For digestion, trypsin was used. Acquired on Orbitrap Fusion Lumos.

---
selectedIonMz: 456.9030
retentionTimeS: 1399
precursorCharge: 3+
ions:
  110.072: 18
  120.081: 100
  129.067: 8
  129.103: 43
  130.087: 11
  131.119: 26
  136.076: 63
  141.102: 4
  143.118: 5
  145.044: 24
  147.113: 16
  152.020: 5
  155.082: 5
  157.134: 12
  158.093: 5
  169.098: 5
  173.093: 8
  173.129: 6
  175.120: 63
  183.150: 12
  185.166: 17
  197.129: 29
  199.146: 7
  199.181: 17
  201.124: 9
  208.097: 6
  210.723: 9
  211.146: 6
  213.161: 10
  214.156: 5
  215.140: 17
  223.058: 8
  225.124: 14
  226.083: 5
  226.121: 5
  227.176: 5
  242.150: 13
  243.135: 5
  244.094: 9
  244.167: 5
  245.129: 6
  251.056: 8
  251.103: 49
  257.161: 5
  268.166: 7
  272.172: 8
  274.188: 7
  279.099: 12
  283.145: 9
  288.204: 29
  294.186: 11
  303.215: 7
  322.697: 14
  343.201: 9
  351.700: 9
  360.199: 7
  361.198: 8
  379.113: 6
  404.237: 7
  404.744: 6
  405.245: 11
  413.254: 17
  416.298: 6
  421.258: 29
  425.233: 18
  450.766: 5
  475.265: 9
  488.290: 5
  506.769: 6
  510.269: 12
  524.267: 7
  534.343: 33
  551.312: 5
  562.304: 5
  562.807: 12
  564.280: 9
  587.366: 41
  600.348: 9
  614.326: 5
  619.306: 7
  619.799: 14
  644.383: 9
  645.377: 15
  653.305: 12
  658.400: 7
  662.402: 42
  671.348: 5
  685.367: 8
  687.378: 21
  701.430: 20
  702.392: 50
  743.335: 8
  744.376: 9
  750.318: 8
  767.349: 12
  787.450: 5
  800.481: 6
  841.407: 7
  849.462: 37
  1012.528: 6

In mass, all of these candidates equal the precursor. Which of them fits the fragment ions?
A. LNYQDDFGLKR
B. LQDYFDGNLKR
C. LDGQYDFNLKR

Best fit: B
Matching b and y ions: 3 for A, 13 for B and 3 for C.

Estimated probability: 99%
Matched peaks:
m/z 120.081: immonium F
m/z 136.076: immonium Y
m/z 158.093: y1-17
m/z 175.120: y1
m/z 214.156: a2
m/z 225.124: b2-17
m/z 242.150: b2
m/z 257.161: y4-17(2+)
m/z 294.186: y5(2+)
m/z 303.215: y2
m/z 351.700: y6(2+)
m/z 413.254: GNLK internal
m/z 416.298: y3
m/z 425.233: y7(2+)
m/z 506.769: y8(2+)
m/z 564.280: y9(2+)
m/z 587.366: y5
m/z 619.306: y10-18(2+)
m/z 619.799: y10-17(2+)
m/z 685.367: y6-17
m/z 702.392: y6
m/z 849.462: y7
m/z 1012.528: y8